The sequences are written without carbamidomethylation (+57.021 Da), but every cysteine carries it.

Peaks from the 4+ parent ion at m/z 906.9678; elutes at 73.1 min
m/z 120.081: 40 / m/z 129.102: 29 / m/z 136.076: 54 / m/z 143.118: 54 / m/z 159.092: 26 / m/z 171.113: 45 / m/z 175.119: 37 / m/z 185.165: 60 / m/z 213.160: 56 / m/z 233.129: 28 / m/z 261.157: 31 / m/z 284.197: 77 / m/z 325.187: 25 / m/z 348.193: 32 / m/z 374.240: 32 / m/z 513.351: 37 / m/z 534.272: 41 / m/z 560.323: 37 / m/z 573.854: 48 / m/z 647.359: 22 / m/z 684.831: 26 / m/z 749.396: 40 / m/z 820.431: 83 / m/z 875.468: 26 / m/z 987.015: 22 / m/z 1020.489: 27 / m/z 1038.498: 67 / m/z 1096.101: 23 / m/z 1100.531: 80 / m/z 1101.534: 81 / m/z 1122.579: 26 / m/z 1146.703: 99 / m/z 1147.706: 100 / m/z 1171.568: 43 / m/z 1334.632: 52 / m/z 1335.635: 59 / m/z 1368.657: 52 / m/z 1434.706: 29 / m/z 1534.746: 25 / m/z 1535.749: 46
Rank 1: unassigned
Observed mass: 3623.842 Da

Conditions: Experimental condition: organism: Metallosphaera javensis; material: whole cells; treatment: none (host monoculture). Digestion of the proteins employed trypsin. Fragmentation was carried out by HCD, with Orbitrap Exploris 480 as the instrument.